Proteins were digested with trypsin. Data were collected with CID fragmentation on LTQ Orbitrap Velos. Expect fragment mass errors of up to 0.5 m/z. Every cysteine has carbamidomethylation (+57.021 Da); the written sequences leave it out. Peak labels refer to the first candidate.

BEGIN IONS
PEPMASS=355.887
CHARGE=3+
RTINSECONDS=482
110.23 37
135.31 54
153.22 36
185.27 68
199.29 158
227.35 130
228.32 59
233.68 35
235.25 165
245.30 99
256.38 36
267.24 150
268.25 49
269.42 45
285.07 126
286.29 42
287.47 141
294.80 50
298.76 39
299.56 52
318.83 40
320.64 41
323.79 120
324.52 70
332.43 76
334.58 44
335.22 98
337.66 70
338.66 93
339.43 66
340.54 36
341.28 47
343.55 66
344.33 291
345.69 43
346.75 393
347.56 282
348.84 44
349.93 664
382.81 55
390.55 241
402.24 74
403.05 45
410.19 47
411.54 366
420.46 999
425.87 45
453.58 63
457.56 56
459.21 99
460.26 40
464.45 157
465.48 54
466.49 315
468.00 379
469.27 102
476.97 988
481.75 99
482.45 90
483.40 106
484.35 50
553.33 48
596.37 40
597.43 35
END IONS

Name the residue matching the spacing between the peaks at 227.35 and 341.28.
A difference of 113.93 is observed; it matches asparagine (N), residue mass 114.04.

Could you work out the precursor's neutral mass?
The value is 1064.639 Da, the product of (m/z − 1.00728) and 3.

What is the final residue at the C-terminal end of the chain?
Lysine (K).

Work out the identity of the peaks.
153.22 y(1)+, 199.29 a(2)+, 227.35 b(2)+, 287.47 y(2)+, 323.79 b(6)-H2O++, 341.28 b(3)+, 349.93 precursor-H2O+++, 390.55 b(7)++, 402.24 y(3)+, 420.46 y(7)++, 476.97 y(8)++

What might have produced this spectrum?
ILNHSVDK(+6.02)K(+6.02) 0.90

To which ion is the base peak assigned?
The m/z 420.46 peak is y(7)++, meaning the last 7 residues (NHSVDKK), charge 2+.

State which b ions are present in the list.
b2, b3 and b7.

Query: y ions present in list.
y1, y2, y3, y7 and y8.

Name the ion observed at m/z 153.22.
Assignment for m/z 153.22: y(1)+, i.e. the last residue (K), charge 1+.